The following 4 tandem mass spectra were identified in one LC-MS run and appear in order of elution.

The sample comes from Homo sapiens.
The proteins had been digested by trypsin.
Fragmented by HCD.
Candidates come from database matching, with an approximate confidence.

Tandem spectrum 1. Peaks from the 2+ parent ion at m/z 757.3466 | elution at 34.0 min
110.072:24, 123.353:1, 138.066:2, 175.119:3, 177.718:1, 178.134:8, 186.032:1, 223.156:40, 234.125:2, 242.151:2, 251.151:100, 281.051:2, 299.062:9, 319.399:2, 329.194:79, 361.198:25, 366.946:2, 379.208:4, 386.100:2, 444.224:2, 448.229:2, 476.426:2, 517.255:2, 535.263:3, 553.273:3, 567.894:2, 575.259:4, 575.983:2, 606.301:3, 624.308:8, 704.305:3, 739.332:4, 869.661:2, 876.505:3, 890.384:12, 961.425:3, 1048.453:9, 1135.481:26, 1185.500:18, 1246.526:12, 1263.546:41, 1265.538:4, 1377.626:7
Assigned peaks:
175.119 → y1
329.194 → y3
444.224 → y4
575.259 → y5
704.305 → y6
890.384 → y7
961.425 → y8
1048.453 → y9
1135.481 → y10
1263.546 → y11
251.151 → b2
379.208 → b3
553.273 → b5
624.308 → b6
1185.500 → b10
1246.526 → y11-NH3
361.198 → b3-H2O
448.229 → b4-H2O
535.263 → b5-H2O
606.301 → b6-H2O
223.156 → a2
242.151 → int LQ
110.072 → imm. H
Possible peptides:
* HLQSSAWEMDGPR (confidence 0.99)
Residues whose order the peaks leave open: H1-L2, G11-P12

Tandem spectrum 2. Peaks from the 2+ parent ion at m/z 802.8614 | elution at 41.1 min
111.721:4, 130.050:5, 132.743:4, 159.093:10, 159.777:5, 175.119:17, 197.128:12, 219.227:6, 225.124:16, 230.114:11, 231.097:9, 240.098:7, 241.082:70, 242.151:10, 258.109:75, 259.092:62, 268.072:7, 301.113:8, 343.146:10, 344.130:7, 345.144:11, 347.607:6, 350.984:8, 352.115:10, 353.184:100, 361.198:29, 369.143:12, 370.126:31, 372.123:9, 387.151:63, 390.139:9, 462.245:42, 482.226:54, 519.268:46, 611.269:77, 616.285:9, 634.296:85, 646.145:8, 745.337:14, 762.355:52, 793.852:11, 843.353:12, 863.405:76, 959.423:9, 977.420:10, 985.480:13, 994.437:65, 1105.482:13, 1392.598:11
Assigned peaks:
175.119 → y1
361.198 → y2
462.245 → y3
519.268 → y4
634.296 → y5
762.355 → y6
863.405 → y7
994.437 → y8
225.124 → b2
353.184 → b3
482.226 → b4
611.269 → b5
843.353 → b7
616.285 → y5-H2O
745.337 → y6-NH3
977.420 → y8-NH3
1105.482 → y9-H2O
197.128 → a2
793.852 → p-H2O²⁺
230.114 → int TQ
231.097 → int EE-CO
240.098 → int QE-H2O
241.082 → int EE-H2O
242.151 → int IQ
258.109 → int QE
259.092 → int EE
301.113 → int QDG
345.144 → int TQD
369.143 → int QEE-H2O
387.151 → int QEE
159.093 → imm. W
Possible peptides:
* (-17.03)-QIQEEMTQDGTWR (confidence 0.90)
Residues whose order the peaks leave open: Q1-I2

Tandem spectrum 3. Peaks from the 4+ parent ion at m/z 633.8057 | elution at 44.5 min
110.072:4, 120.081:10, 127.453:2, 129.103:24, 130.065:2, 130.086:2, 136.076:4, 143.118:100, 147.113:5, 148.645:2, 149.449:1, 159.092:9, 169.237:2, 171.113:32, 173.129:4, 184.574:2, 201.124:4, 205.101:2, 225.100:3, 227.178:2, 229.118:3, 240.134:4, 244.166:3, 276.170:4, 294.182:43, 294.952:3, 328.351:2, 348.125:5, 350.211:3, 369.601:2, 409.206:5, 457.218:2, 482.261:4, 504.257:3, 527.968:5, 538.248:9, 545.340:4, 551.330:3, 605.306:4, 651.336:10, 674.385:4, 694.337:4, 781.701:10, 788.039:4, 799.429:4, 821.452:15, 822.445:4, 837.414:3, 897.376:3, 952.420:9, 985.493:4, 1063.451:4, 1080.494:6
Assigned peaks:
147.113 → y1
294.182 → y2
409.206 → y3
538.248 → y4
651.336 → y5
837.414 → y7
952.420 → y8
1080.494 → y9
171.113 → b2
799.429 → b7
985.493 → b8
129.103 → y1-H2O
130.086 → y1-NH3
276.170 → y2-H2O
1063.451 → y9-NH3
605.306 → b10-H2O²⁺
143.118 → a2
201.124 → int VE-CO
225.100 → int SH
229.118 → int VE
110.072 → imm. H
120.081 → imm. F
159.092 → imm. W
Possible peptides:
* AVEEKIEWLESHQDADIEDFK selected as M+1 (confidence 0.90)
Residues whose order the peaks leave open: A1-V2, E3-E7, L9-H12, A15-D16

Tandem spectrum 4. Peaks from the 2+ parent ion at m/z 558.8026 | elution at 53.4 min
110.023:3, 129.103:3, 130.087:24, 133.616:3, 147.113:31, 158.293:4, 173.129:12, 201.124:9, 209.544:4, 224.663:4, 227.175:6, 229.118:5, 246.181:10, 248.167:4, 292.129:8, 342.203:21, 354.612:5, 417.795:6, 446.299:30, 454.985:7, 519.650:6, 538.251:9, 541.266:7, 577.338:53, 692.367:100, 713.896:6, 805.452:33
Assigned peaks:
147.113 → y1
246.181 → y2
446.299 → y4
577.338 → y5
692.367 → y6
805.452 → y7
129.103 → y1-H2O
130.087 → y1-NH3
173.129 → int SL-CO
201.124 → int SL
227.175 → int LL
229.118 → int LD
342.203 → int LLD
Possible peptides:
* (-17.03)-QSLLDMSLVK (confidence 0.99)
Residues whose order the peaks leave open: Q1-L3, S7-L8